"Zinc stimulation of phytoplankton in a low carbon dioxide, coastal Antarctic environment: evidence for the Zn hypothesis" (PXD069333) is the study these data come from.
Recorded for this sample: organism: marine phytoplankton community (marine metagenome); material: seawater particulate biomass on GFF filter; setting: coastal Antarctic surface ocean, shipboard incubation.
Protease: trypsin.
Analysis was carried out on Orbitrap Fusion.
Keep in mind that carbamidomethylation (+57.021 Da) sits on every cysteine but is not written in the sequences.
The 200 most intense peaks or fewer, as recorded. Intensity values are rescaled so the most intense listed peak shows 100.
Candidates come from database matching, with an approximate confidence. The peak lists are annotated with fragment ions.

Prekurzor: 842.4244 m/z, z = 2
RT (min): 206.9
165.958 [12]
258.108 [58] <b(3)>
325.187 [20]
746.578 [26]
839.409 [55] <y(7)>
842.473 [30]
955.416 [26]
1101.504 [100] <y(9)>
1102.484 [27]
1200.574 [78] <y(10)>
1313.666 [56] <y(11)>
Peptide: EGALLVFDEVMTGFR - 90%
Mods: none
Chemical formula: C76H118N18O23S
Calculated monoisotopic mass: 1682.8338 Da
Precursor mass error: +0.3 ppm
Bond coverage: 5 of 14
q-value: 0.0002
Neutral mass: 1682.834 Da
Order not shown by the fragments: E1-A3, F7-D8, E9-R15